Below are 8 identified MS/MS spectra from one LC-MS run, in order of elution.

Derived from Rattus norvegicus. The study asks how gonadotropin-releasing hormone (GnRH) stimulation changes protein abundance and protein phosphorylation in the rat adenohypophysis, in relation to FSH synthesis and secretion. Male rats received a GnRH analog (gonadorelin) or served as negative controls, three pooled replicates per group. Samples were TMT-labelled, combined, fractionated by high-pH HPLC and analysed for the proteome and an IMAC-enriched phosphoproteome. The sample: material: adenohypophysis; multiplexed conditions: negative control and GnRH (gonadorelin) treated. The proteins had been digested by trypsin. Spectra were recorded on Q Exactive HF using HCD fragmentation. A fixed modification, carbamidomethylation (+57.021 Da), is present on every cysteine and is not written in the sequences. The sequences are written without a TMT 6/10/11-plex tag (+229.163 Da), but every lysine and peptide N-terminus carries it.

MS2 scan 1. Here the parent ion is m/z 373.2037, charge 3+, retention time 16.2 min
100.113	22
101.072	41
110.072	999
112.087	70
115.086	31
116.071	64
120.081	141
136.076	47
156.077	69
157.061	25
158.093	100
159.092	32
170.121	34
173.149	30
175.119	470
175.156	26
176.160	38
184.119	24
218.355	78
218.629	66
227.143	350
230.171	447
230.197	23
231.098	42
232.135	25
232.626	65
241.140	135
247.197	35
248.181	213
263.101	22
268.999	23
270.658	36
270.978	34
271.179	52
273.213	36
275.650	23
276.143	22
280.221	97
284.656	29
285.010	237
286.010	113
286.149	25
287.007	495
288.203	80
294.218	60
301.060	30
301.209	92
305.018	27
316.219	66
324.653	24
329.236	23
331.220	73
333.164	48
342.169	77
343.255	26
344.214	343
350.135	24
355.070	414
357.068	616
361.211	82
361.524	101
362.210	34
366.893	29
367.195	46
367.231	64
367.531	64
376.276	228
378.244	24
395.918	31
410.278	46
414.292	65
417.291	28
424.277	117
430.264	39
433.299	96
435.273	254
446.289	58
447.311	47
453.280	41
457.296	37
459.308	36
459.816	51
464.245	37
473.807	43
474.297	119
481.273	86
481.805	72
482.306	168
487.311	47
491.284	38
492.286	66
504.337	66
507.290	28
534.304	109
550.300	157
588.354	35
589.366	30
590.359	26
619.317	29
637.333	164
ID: NHSDFLR (0.99)
Precursor error: +1.2 ppm | Taxon: Rattus norvegicus
Matched peaks: immonium H at 110.072, immonium R-NH3 at 112.087, immonium F at 120.081, y1-NH3 at 158.093, y1 at 175.119, intact tag at 230.171, b2-H2O^2+ at 232.135, b2-NH3^2+ at 232.626, b2^2+ at 241.140, y2-NH3 at 271.179, y4^2+ at 275.650, b3-NH3^2+ at 276.143, b3^2+ at 284.656, y2 at 288.203, a1 at 316.219, b4-H2O^2+ at 333.164, b4^2+ at 342.169, b1 at 344.214, int(SDF) at 350.135, parent-NH3^3+ at 367.531, y3 at 435.273, a2 at 453.280, b2-NH3 at 464.245, b2 at 481.273, y4 at 550.300, y5-H2O at 619.317, y5 at 637.333

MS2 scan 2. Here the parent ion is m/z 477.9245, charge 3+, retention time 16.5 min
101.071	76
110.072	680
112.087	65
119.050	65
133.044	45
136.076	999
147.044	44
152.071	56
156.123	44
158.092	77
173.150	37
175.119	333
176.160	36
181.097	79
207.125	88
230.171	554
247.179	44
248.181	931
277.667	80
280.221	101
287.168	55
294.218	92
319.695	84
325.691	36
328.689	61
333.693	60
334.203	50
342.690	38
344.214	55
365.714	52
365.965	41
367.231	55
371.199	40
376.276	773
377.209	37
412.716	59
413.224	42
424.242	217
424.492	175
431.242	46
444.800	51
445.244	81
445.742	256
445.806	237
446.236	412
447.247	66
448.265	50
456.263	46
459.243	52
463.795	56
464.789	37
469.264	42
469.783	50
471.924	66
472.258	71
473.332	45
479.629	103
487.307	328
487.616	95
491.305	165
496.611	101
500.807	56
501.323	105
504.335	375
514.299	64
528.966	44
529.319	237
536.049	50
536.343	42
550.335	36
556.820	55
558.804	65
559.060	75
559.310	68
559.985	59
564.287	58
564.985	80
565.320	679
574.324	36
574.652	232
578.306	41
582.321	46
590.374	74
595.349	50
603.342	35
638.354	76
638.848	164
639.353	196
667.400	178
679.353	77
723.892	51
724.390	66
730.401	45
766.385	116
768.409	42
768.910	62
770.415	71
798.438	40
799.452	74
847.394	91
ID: ELGHSTQQFR (0.90)
Precursor error: +3.3 ppm | Taxon: Rattus norvegicus
Matched peaks: immonium Q at 101.071, immonium H at 110.072, immonium R-NH3 at 112.087, y1-NH3 at 158.092, y1 at 175.119, intact tag at 230.171, b4^2+ at 333.693, b5^2+ at 377.209, parent-H2O^3+ at 471.924, parent-H2O^3+ isotope at 472.258, a3 at 501.323, b3 at 529.319, y4 at 578.306, y5 at 679.353, y6 at 766.385

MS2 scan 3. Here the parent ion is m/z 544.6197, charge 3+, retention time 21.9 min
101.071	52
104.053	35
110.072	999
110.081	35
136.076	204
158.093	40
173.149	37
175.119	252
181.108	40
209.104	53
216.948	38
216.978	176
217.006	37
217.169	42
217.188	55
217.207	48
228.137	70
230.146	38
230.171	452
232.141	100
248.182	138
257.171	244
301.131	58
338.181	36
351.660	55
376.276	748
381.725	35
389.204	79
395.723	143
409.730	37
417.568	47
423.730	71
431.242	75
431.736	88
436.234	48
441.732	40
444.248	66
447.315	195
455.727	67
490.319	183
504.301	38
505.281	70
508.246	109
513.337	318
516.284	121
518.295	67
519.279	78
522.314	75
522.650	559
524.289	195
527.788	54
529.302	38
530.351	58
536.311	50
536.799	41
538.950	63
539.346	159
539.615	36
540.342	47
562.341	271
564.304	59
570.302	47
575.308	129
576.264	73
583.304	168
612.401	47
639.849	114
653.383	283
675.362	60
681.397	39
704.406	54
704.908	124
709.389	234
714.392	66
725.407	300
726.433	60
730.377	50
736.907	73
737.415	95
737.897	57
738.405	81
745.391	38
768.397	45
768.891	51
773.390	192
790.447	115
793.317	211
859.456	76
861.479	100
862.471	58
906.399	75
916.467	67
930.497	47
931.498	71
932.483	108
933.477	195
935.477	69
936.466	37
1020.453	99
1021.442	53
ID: CADCGLNVHK (0.99)
Precursor error: +2.9 ppm
Matched peaks: immonium H at 110.072, intact tag at 230.171, y2^2+ at 257.171, y1 at 376.276, y2 at 513.337, parent-NH3^3+ at 538.950, b3 at 576.264, y3 at 612.401, b5 at 793.317, b6 at 906.399, b7 at 1020.453

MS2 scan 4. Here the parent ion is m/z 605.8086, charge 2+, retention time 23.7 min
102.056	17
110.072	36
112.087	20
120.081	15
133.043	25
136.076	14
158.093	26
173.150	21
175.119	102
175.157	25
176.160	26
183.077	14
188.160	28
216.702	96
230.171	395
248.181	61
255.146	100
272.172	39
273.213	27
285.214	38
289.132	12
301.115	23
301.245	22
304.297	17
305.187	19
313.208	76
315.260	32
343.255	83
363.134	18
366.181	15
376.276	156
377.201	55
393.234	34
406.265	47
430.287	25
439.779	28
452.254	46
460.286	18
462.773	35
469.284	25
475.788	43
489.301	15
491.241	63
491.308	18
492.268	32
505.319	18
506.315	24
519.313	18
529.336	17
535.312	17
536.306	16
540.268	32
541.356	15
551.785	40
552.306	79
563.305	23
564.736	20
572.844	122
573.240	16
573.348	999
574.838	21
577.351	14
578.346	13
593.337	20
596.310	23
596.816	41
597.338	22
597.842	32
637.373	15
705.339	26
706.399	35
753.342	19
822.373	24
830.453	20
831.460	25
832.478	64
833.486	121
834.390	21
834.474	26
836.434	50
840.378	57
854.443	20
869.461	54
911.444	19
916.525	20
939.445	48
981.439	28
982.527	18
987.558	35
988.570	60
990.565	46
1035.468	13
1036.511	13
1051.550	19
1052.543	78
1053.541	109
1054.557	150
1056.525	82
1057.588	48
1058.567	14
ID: FESCSVPR (0.90)
Precursor error: +0.9 ppm
Matched peaks: immonium E at 102.056, immonium R-NH3 at 112.087, immonium F at 120.081, immonium C(cam) at 133.043, y1-NH3 at 158.093, y1 at 175.119, intact tag at 230.171, y2-NH3 at 255.146, y2 at 272.172, y6 at 705.339, b4 at 753.342, b5-H2O at 822.373, y7 at 834.390, b5 at 840.378, b6 at 939.445, b7 at 1036.511

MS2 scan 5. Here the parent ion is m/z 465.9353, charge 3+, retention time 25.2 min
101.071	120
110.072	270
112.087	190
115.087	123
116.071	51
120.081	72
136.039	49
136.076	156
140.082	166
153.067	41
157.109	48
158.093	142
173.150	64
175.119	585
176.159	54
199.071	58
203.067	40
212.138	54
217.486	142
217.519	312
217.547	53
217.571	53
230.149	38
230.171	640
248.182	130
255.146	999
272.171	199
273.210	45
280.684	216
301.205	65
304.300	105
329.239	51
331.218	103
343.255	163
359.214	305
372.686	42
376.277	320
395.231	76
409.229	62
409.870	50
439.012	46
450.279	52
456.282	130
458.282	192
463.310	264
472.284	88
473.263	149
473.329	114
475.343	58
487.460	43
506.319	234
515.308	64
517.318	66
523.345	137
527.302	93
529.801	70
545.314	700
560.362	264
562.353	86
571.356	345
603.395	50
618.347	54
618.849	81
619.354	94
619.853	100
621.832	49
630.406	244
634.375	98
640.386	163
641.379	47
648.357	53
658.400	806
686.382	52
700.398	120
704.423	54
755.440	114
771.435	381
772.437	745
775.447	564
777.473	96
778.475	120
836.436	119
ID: LYQSDPSK (0.90)
Precursor error: +2.1 ppm | Taxon: Rattus norvegicus
Matched peaks: immonium Q at 101.071, immonium Y at 136.076, intact tag at 230.171, y3-NH3^2+ at 272.171, y3^2+ at 280.684, b1 at 343.255, y1 at 376.277, y2 at 463.310, b2 at 506.319, y3 at 560.362, b3 at 634.375, b5 at 836.436

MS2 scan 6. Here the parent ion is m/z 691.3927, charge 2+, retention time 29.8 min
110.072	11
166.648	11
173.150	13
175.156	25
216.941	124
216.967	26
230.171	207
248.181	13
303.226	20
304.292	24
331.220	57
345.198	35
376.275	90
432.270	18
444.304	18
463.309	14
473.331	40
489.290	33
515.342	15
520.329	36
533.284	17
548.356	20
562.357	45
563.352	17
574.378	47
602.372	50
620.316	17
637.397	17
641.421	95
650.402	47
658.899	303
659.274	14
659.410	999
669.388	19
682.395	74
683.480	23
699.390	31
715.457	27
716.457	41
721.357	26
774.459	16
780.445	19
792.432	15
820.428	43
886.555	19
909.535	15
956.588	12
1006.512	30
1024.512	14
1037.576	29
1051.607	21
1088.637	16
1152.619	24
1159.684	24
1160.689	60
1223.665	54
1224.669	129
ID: DSTSTVWK (0.90)
Precursor error: +3.9 ppm | Taxon: Rattus norvegicus
Matched peaks: intact tag at 230.171, b1 at 345.198, y1 at 376.275, b3 at 533.284, y2 at 562.357, b4 at 620.316, parent-H2O^2+ at 682.395, b5 at 721.357, a6 at 792.432, b6 at 820.428, b7 at 1006.512, y7 at 1037.576

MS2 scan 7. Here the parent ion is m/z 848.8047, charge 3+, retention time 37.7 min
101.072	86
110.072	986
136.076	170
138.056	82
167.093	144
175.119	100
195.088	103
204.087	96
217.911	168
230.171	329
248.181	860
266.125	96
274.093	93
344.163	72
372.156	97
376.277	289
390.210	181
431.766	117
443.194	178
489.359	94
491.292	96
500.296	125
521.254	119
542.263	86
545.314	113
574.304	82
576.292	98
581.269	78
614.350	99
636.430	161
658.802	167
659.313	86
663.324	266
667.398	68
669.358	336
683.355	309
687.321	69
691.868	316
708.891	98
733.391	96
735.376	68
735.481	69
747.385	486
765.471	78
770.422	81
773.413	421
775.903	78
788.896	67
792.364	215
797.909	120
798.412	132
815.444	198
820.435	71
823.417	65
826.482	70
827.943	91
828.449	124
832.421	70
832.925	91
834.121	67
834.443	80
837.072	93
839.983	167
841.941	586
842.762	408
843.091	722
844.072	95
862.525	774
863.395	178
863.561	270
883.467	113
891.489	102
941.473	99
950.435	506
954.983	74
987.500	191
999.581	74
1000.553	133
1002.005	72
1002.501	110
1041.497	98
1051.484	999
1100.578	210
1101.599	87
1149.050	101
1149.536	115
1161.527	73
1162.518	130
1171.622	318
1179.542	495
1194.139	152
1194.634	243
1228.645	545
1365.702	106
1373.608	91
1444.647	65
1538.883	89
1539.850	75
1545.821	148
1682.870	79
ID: VSETRPSTMVVEHPEFLK (0.99)
Precursor error: +3.9 ppm | Taxon: Rattus norvegicus
Matched peaks: immonium H at 110.072, intact tag at 230.171, y1 at 376.277, y5^2+ at 431.766, y2 at 489.359, y6-H2O^2+ at 491.292, y6^2+ at 500.296, b3 at 545.314, y8^2+ at 614.350, y3 at 636.430, b11^2+ at 708.891, y4 at 765.471, b12^2+ at 773.413, b13^2+ at 841.941, y5 at 862.525, b15^2+ at 954.983, y6 at 999.581, y15^2+ at 1000.553, b12 at 1545.821, b13 at 1682.870

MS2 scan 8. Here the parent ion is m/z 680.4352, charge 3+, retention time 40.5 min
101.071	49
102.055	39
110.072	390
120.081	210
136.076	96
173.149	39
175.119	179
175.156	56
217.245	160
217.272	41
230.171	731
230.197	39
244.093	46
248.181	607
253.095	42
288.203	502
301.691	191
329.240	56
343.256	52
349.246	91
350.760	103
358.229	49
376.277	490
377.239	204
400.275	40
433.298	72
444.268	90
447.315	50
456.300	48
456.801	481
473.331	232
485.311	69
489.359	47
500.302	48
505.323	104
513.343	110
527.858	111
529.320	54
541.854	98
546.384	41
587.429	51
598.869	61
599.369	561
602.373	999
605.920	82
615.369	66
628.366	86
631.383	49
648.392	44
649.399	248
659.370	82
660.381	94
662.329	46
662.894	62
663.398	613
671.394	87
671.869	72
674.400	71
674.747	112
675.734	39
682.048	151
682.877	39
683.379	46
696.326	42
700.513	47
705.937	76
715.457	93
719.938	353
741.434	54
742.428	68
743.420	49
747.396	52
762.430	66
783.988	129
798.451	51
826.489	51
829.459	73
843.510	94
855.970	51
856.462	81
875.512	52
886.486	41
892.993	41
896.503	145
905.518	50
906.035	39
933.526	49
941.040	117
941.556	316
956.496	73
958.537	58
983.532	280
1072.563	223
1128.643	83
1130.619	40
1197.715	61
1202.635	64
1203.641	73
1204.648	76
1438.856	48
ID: GLEAAASPGLLKPK (0.90)
Precursor error: +3.9 ppm | Taxon: Rattus norvegicus
Matched peaks: immonium E at 102.055, intact tag at 230.171, y1 at 376.277, b2 at 400.275, y2-NH3 at 456.300, y2 at 473.331, b3 at 529.320, y7^2+ at 605.920, b5 at 671.394, b6 at 742.428, b12^2+ at 783.988, b7 at 829.459, b9 at 983.532